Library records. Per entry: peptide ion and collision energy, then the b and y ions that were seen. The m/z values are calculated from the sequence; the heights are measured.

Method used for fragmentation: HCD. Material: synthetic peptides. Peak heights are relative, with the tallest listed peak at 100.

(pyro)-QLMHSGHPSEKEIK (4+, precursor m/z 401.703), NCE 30
[415.735, 100] [y7 2+] [147.113, 62] [y1] [416.883, 59] [y11 3+] [260.197, 47] [y2] [277.492, 41] [y7 3+]
[387.671, 30] [b7 2+] [460.563, 29] [y12 3+] [733.409, 27] [y6] [493.223, 20] [b4] [389.239, 19] [y3]
[637.276, 19] [b6] [774.335, 19] [b7] [544.235, 18] [b10 2+] [479.714, 14] [b9 2+] [517.334, 14] [y4]
[556.291, 14] [y10 2+] [371.196, 12] [y10 3+] [367.208, 11] [y6 2+] [608.282, 11] [b11 2+] [624.820, 11] [y11 2+]
[448.872, 10] [b12 3+] [646.377, 10] [y5] [580.255, 9] [b5] [830.462, 9] [y7] [225.123, 8] [b2]
[690.340, 7] [y12 2+] [498.257, 6] [y13 3+] [259.171, 5] [y4 2+] [323.178, 5] [y8 3+] [342.186, 5] [y9 3+]
[486.566, 5] [b13 3+] [356.164, 4] [b3] [512.775, 4] [y9 2+] [484.264, 3] [y8 2+]

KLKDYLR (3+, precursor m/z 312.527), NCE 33
[566.293, 100] [y4] [451.266, 69] [y3] [175.119, 62] [y1] [288.203, 56] [y2] [694.388, 27] [y5]
[347.698, 12] [y5 2+] [242.186, 7] [b2] [404.240, 2] [y6 2+]

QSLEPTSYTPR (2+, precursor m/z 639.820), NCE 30
[821.415, 100] [y7] [950.458, 21] [y8] [411.211, 16] [y7 2+] [1063.542, 16] [y9] [329.182, 11] [b3]
[216.098, 10] [b2] [623.315, 9] [y5] [175.119, 8] [y1] [724.362, 7] [y6] [312.161, 6] [y5 2+]
[536.283, 6] [y4] [458.225, 5] [b4] [1150.574, 5] [y10] [272.172, 4] [y2] [373.219, 4] [y3]

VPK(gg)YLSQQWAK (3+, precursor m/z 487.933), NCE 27
[681.862, 100] [y10 2+] [747.378, 82] [y6] [532.288, 40] [y4] [660.346, 37] [y5] [404.229, 31] [y3]
[860.462, 26] [y7] [602.330, 25] [b4] [715.414, 25] [b5] [147.113, 24] [y1] [218.150, 19] [y2]
[633.336, 16] [y9 2+] [374.193, 12] [y6 2+] [197.128, 10] [b2] [802.446, 10] [b6] [1023.526, 9] [y8]
[401.727, 7] [b6 2+] [439.266, 7] [b3] [330.677, 4] [y5 2+] [358.211, 4] [b5 2+] [930.504, 4] [b7]
[1058.563, 3] [b8]

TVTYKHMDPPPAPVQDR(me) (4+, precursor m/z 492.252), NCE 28
[628.341, 100] [y5] [432.220, 87] [y3] [314.674, 73] [y5 2+] [537.258, 64] [b9 2+] [585.784, 57] [b10 2+]
[669.829, 45] [b12 2+] [531.289, 42] [y4] [189.135, 23] [y1] [201.123, 23] [b2] [976.456, 17] [b8]
[488.731, 11] [b8 2+] [634.311, 11] [b11 2+] [358.508, 8] [b9 3+] [302.171, 7] [b3] [304.162, 7] [y2]
[266.148, 6] [y4 2+] [390.859, 4] [b10 3+] [699.378, 4] [y6] [796.431, 4] [y7] [1073.508, 3] [b9]

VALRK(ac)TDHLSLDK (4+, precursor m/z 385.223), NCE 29
[480.272, 100] [y12 3+] [456.593, 33] [y11 3+] [462.256, 25] [y4] [147.113, 24] [y1] [262.140, 22] [y2]
[575.340, 20] [y5] [356.703, 11] [y6 2+] [171.113, 6] [b2] [375.224, 6] [y3] [712.399, 4] [y6]
[826.478, 3] [b7] [482.272, 1] [b8 2+] [627.844, 1] [y10 2+]

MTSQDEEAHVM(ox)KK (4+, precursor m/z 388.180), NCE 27
[365.207, 100] [y6 2+] [429.729, 90] [y7 2+] [233.095, 62] [b2] [494.250, 59] [y8 2+] [551.763, 56] [y9 2+]
[329.689, 41] [y5 2+] [521.312, 35] [y4] [147.113, 33] [y1] [563.213, 31] [b5] [422.243, 28] [y3]
[658.370, 20] [y5] [448.186, 17] [b4] [320.127, 16] [b3] [729.408, 11] [y6] [275.208, 10] [y2]
[615.793, 5] [y10 2+]

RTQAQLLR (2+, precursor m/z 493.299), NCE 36
[175.119, 100] [y1] [585.310, 37] [b5] [698.394, 36] [b6] [829.489, 36] [y7] [811.478, 23] [b7]
[728.441, 19] [y6] [457.252, 13] [b4] [600.383, 12] [y5] [293.159, 8] [b5 2+] [386.215, 6] [b3]
[288.203, 5] [y2] [529.346, 5] [y4] [401.287, 4] [y3] [229.130, 3] [b4 2+] [349.701, 3] [b6 2+]
[258.156, 2] [b2]

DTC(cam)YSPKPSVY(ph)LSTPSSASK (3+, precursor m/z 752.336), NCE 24
[858.416, 100] [y16 2+] [814.900, 77] [y15 2+] [939.948, 76] [y17 2+] [576.299, 66] [y6] [764.378, 52] [y8]
[689.773, 44] [b11 2+] [1019.963, 38] [y18 2+] [377.113, 22] [b3] [702.326, 21] [y13 2+] [627.208, 17] [b5]
[1135.509, 15] [b10] [1378.538, 15] [b11] [1120.492, 14] [y10] [877.463, 13] [y9] [766.374, 12] [y14 2+]
[789.831, 12] [b13 2+] [217.082, 11] [b2] [540.176, 10] [b4] [1036.440, 9] [b9] [288.653, 4] [y6 2+]
[1403.645, 4] [y13] [339.177, 3] [y7 2+] [1491.623, 3] [b12]